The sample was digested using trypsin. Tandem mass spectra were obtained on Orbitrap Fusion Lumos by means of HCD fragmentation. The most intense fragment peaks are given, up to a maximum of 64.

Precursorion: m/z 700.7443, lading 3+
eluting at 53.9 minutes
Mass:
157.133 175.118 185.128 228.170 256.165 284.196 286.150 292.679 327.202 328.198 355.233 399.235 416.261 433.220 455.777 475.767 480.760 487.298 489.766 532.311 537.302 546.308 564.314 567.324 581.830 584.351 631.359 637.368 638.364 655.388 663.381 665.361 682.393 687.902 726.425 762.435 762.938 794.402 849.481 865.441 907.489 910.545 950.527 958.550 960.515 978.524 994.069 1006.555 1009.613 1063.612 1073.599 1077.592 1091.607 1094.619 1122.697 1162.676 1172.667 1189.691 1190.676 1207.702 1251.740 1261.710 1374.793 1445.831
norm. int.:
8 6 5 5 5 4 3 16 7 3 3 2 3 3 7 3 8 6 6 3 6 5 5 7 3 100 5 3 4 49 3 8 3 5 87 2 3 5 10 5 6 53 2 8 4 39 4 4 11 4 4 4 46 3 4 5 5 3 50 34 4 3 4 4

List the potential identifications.
LATEIHK[Propionyl]ELVK[Propionyl]AAPALQR 90%

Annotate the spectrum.
584.351 y5, 726.425 y7, 910.545 y8, 1190.676 b10, 655.388 y6, 1091.607 b9, 978.524 b8, 292.679 y5++, 1009.613 y9, 849.481 b7, 665.361 b6, 480.760 b8-H2O++, 157.133 a2, 958.550 y16++, 327.202 int. K[Propionyl]AA, 455.777 y8++, 567.324 y5-NH3, 487.298 y4, 175.118 y1, 537.302 b9-H2O++, 489.766 b8++, 256.165 int. K[Propionyl]A, 687.902 b11++, 1162.676 a10, 564.314 int. EIHK[Propionyl], 1172.667 b10-H2O, 185.128 b2, 546.308 b9++, 228.170 int. K[Propionyl]A-CO, 284.196 int. VK[Propionyl], 638.364 y6-NH3, 994.069 y17++, 1122.697 y10, 1073.599 b9-H2O, 1063.612 a9, 960.515 b8-H2O, 1374.793 b11, 1445.831 b12, 1251.740 y11, 416.261 y3, 355.233 int. VK[Propionyl]A, 637.368 a6, 328.198 y6++, 286.150 y2-NH3, 950.527 a8, 399.235 y3-NH3

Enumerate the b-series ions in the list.
b2, b6, b7, b8, b9, b10, b11 and b12.